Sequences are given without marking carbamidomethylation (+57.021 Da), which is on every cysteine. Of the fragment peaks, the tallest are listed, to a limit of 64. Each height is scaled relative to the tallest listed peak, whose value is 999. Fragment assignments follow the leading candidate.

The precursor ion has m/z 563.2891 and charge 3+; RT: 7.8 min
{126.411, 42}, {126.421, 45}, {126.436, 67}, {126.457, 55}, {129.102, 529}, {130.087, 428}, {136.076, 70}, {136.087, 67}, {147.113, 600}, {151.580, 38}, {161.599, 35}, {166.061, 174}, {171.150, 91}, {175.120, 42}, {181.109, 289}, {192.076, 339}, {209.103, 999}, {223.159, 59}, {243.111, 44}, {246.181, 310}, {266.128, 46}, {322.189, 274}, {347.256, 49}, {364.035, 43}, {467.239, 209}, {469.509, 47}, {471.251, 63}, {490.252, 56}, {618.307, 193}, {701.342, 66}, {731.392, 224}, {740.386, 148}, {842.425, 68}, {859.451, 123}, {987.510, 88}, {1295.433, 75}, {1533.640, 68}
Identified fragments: 147.113 = y1 +K, 246.181 = y2 +V, 490.252 = y4 +DE, 618.307 = y5 +Q, 731.392 = y6 +L, 859.451 = y7 +Q, 987.510 = y8 +Q, 740.386 = y12++, 209.103 = b2 +AH, 322.189 = b3 +L, 161.599 = b3++, 701.342 = b6 +NQH, 129.102 = y1-H2O, 130.087 = y1-NH3, 842.425 = y7-NH3, 181.109 = a2
Ranking:
#1 AHLNQHQQLQDEVK	0.99
Molecular formula: C71H114N24O24
Error: +1.0 ppm
Intensity explained: 72%
Bonds covered: 9 of 13
Protein: Amidase domain-containing protein (SMACR_06652, A0A8S8ZT50)
Protein positions: 374-387
Neutral mass: 1686.845 Da

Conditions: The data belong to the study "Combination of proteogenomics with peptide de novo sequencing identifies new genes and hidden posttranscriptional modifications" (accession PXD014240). The analysed material came from Sordaria macrospora. Experimental condition: strain: R19027 (wild type); genotype: wild type; genome: PRJNA391581; material: mycelium; time: 7 days; medium: BMM liquid medium; method: trypsin digestion, pH 8. Proteins were proteolysed with trypsin.